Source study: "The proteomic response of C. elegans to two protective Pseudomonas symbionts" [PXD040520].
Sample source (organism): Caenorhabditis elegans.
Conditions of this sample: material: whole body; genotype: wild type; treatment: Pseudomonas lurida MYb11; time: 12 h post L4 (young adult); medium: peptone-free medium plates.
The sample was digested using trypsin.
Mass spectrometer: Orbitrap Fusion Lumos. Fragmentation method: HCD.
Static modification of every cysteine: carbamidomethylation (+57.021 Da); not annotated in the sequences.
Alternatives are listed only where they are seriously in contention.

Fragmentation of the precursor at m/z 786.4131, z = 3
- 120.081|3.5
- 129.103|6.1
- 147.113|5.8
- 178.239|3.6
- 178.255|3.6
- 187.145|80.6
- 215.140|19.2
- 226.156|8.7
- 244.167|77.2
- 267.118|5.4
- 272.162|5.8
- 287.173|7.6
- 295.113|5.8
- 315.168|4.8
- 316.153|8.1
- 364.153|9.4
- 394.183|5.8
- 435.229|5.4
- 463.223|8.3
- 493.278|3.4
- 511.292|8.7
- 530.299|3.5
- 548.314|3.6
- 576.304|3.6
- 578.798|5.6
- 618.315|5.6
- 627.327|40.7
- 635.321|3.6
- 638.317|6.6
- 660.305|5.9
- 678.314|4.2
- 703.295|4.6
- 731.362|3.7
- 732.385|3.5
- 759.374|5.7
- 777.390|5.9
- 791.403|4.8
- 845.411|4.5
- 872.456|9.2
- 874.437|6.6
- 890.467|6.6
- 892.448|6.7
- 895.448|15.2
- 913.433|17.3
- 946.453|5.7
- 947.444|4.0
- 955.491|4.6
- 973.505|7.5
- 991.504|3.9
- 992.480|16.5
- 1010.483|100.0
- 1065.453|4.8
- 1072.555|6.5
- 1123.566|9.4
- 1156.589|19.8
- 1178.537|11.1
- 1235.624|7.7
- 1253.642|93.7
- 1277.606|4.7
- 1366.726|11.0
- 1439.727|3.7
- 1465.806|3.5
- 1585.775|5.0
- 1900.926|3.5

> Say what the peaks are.
147.113 [y1 +K] | 244.167 [y2 +P] | 731.362 [y6] | 845.411 [y7 +N] | 946.453 [y8 +T] | 1156.589 [y10 +PL] | 578.798 [y10^2+] | 1253.642 [y11 +P] | 627.327 [y11^2+] | 1366.726 [y12 +L] | 1465.806 [y13 +V] | 215.140 [b2 +TI] | 272.162 [b3 +G] | 892.448 [b9] | 991.504 [b10 +V] | 129.103 [y1-H2O] | 226.156 [y2-H2O] | 1235.624 [y11-H2O] | 618.315 [y11-H2O^2+] | 511.292 [b6-H2O] | 874.437 [b9-H2O] | 973.505 [b10-H2O] | 187.145 [a2] | 315.168 [internal GTGV] | 316.153 [internal TDV] | 364.153 [internal FTD] | 463.223 [internal VFTD] | 638.317 [internal PPLTND] | 120.081 [imm F]

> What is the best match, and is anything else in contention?
TIGTGVFTDVLPPLTNDEKDPK (almost certain, 99%)

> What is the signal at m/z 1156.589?
The peak at m/z 1156.589 is assigned to y10, which represents the last 10 residues (PLTNDEKDPK), charge 1+.

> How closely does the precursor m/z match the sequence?
Taking 786.4127 as the calculated m/z, the error equals +0.5 ppm.

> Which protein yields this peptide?
Elongation factor Tu, mitochondrial (tufm-1, G5ECM6), residues 428 to 449 (not unique: other genes encoding it, 1).

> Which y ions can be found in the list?
y1, y2, y6, y7, y8, y10, y11, y12 and y13.